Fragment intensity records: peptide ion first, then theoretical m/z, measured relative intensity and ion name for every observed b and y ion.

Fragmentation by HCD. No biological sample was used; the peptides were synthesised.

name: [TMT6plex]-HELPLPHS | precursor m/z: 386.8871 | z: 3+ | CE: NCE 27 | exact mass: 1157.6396
819.493|4 [b5]
663.382|1 [y6]
609.356|24 [b3]
550.298|35 [y5]
496.272|100 [b2]
458.776|2 [b6²⁺]
453.246|6 [y4]
410.250|5 [b5²⁺]
367.229|47 [b1]
353.708|8 [b4²⁺]
340.162|83 [y3]
332.195|1 [y6²⁺]
305.182|25 [b3²⁺]
275.653|29 [y5²⁺]
248.639|45 [b2²⁺]
243.109|14 [y2]
184.118|6 [b1²⁺]

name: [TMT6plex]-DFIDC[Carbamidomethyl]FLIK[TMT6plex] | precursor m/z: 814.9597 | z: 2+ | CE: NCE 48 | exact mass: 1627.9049
1140.560|1 [b7]
1027.476|4 [b6]
909.543|2 [y5]
880.407|14 [b5]
749.512|2 [y4]
720.377|40 [b4]
605.350|12 [b3]
602.444|5 [y3]
492.266|40 [b2]
489.360|12 [y2]
376.276|32 [y1]
345.197|100 [b1]

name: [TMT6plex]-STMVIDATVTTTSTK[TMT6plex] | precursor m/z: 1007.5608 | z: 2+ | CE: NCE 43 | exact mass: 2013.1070
1253.679|2 [y10]
1147.623|1 [b9]
1138.652|4 [y9]
1067.615|3 [y8]
1048.555|6 [b8]
966.567|3 [y7]
947.507|10 [b7]
876.470|39 [b6]
867.498|9 [y6]
766.451|9 [y5]
761.443|13 [b5]
665.403|11 [y4]
648.359|58 [b4]
564.355|21 [y3]
549.290|100 [b3]
477.323|19 [y2]
418.250|84 [b2]
376.276|41 [y1]
317.202|48 [b1]

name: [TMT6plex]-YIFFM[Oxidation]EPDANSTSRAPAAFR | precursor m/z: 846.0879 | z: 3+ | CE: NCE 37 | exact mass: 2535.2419
1248.644|1 [y12]
1181.572|2 [b19²⁺]
1076.532|7 [b6]
947.490|3 [b5]
800.454|23 [b4]
795.387|5 [y15²⁺]
730.866|39 [y14²⁺]
682.339|2 [y13²⁺]
653.386|36 [b3]
632.352|15 [y6]
624.826|100 [y12²⁺]
589.307|3 [y11²⁺]
561.314|18 [y5]
532.286|3 [y10²⁺]
506.318|42 [b2]
488.770|5 [y9²⁺]
464.262|2 [y4]
438.246|5 [y8²⁺]
394.730|3 [y7²⁺]
393.234|60 [b1]
322.187|4 [y2]
175.119|36 [y1]

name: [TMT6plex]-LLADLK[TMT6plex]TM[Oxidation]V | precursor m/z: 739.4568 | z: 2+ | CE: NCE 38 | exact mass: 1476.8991
1135.659|7 [y8]
1112.744|2 [b6]
1022.575|7 [y7]
951.538|4 [y6]
836.511|11 [y5]
755.486|23 [b5]
723.427|5 [y4]
680.917|10 [b8²⁺]
642.402|100 [b4]
607.400|38 [b7²⁺]
556.876|48 [b6²⁺]
527.375|26 [b3]
456.338|53 [b2]
366.169|1 [y3]
343.254|95 [b1]
265.122|2 [y2]

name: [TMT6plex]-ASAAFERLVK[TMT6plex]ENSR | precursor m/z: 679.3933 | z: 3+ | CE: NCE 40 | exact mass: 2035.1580
1074.647|12 [y7]
961.563|8 [y6]
931.530|53 [b13²⁺]
868.486|13 [y13²⁺]
824.970|6 [y12²⁺]
806.425|19 [b6]
789.452|5 [y11²⁺]
680.399|12 [y9²⁺]
677.382|25 [b5]
615.878|29 [y8²⁺]
537.827|13 [y7²⁺]
530.314|52 [b4]
505.237|9 [y4]
481.766|18 [b7²⁺]
481.285|4 [y6²⁺]
459.276|24 [b3]
388.239|21 [b2]
376.194|34 [y3]
301.207|63 [b1]
262.151|15 [y2]
175.119|100 [y1]

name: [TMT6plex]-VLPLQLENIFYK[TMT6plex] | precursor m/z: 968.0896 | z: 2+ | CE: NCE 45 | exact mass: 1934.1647
1136.688|2 [b8]
1042.577|2 [y6]
1022.645|2 [b7]
913.534|2 [y5]
893.602|2 [b6]
799.492|4 [y4]
780.518|11 [b5]
686.407|15 [y3]
652.460|9 [b4]
539.339|18 [y2]
442.323|49 [b2]
376.276|22 [y1]
329.239|100 [b1]

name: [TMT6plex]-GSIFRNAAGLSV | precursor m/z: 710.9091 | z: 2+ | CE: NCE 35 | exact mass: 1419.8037
1216.700|10 [b10]
1103.616|18 [b9]
1047.595|7 [y10]
1046.594|10 [b8]
934.510|11 [y9]
790.477|8 [b5]
787.442|10 [y8]
652.370|100 [b11²⁺]
634.376|28 [b4]
608.854|93 [b10²⁺]
552.312|91 [b9²⁺]
524.301|25 [y10²⁺]
523.801|32 [b8²⁺]
488.282|23 [b7²⁺]
487.308|28 [b3]
452.764|29 [b6²⁺]
446.261|5 [y5]
374.224|13 [b2]
287.192|10 [b1]
205.118|96 [y2]
118.086|17 [y1]

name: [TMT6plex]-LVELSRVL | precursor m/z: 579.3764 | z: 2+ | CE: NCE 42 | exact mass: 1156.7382
815.499|34 [y7]
771.481|22 [b5]
716.430|18 [y6]
684.449|38 [b4]
587.388|28 [y5]
571.365|100 [b3]
513.829|6 [b7²⁺]
474.303|13 [y4]
464.295|44 [b6²⁺]
442.323|66 [b2]
387.271|5 [y3]
343.254|54 [b1]
231.170|14 [y2]
132.102|7 [y1]

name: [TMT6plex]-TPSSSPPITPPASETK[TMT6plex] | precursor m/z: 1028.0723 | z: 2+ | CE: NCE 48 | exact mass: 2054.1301
1059.588|3 [y8]
958.541|32 [y7]
861.488|25 [y6]
786.419|3 [b6]
764.435|8 [y5]
693.398|20 [y4]
689.367|22 [b5]
606.366|10 [y3]
602.335|24 [b4]
515.303|19 [b3]
477.323|32 [y2]
376.276|31 [y1]
331.218|100 [b1]

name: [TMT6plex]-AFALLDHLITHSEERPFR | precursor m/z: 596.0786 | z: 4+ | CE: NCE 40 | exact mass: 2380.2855
1158.565|3 [y9]
1057.517|3 [y8]
967.516|2 [y16²⁺]
920.458|8 [y7]
875.455|4 [y14²⁺]
860.508|100 [b6]
833.426|3 [y6]
818.913|10 [y13²⁺]
761.400|14 [y12²⁺]
745.481|19 [b5]
704.384|7 [y5]
692.870|45 [y11²⁺]
636.328|62 [y10²⁺]
632.397|68 [b4]
579.786|40 [y9²⁺]
575.341|6 [y4]
555.829|5 [b8²⁺]
529.262|14 [y8²⁺]
519.313|84 [b3]
507.936|6 [y12³⁺]
499.287|28 [b7²⁺]
460.733|6 [y7²⁺]
448.276|34 [b2]
419.240|25 [y3]
352.696|13 [y5²⁺]
322.187|1 [y2]
301.207|17 [b1]
288.174|5 [y4²⁺]
175.119|31 [y1]

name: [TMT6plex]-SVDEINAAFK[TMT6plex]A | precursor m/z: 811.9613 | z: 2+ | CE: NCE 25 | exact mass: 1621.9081
1306.720|5 [y10]
1207.652|9 [y9]
1176.610|8 [b9]
1092.625|39 [y8]
1029.541|11 [b8]
963.582|13 [y7]
958.504|9 [b7]
887.467|10 [b6]
850.498|22 [y6]
773.424|24 [b5]
767.438|100 [b10²⁺]
736.456|10 [y5]
665.418|13 [y4]
660.340|22 [b4]
594.381|18 [y3]
531.298|77 [b3]
447.313|21 [y2]
416.271|18 [b2]
317.202|13 [b1]

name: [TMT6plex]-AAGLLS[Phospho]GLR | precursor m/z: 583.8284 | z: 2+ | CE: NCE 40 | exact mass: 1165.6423
992.538|2 [b8]
655.434|10 [b5]
542.350|48 [b4]
429.266|32 [b3]
372.244|18 [b2]
345.224|14 [y3]
301.207|38 [b1]
288.203|5 [y2]
175.119|100 [y1]

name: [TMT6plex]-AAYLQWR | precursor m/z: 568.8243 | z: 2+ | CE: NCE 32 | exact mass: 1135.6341
962.530|23 [b6]
836.441|31 [y6]
776.450|87 [b5]
765.404|15 [y5]
648.392|57 [b4]
602.341|5 [y4]
535.308|51 [b3]
489.257|6 [y3]
372.244|21 [b2]
361.198|8 [y2]
301.207|21 [b1]
175.119|100 [y1]